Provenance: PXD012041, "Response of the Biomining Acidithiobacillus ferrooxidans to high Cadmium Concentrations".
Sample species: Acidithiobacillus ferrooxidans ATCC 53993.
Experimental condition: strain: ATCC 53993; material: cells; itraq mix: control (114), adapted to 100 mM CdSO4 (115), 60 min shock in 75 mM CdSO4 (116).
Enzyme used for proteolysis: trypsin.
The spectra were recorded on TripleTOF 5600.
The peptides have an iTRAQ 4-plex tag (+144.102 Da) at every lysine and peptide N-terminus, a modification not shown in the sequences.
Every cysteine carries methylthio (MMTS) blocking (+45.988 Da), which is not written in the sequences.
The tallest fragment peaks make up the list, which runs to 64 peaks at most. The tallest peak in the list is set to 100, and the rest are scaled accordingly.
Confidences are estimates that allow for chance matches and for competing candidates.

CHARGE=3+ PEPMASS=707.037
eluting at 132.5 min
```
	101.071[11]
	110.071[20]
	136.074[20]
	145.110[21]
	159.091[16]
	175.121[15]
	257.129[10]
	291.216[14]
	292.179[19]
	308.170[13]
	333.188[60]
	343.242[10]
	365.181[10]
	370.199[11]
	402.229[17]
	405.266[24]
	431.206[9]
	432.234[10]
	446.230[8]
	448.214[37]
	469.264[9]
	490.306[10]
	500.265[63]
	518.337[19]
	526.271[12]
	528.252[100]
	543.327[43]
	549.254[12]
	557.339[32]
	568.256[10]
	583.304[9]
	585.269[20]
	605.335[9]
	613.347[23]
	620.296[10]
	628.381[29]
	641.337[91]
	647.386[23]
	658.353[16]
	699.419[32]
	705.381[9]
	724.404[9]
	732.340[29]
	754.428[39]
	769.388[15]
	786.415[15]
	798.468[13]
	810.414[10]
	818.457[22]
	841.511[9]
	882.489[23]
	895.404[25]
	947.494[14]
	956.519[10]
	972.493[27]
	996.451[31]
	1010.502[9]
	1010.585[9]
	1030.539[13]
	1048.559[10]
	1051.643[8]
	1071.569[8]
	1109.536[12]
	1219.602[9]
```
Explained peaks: {"175.121": "y(1)", "543.327": "y(5)", "658.353": "y(6)", "786.415": "y(7)", "972.493": "y(8)", "1071.569": "y(9)", "292.179": "b(1)", "405.266": "b(2)", "518.337": "b(3)", "647.386": "b(4)", "818.457": "b(6)", "947.494": "b(7)", "1048.559": "b(8)", "641.337": "y(6)-NH3", "769.388": "y(7)-NH3", "1030.539": "b(8)-H2O", "101.071": "immonium Q", "159.091": "immonium W", "145.110": "whole tag"}
Candidates, best first:
  FLIEGNETVWQDGPLTR (high)
Modified residues: only the fixed ones; Calculated monoisotopic mass: 2118.0868 Da; Explained intensity: 32%; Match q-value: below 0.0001; Protein match: CbbQ/NirQ/NorQ/GpvN family protein (DN052_09035, A0A2W1KMM8); Residues: 84-100; Protein's organism: Acidithiobacillus ferrooxidans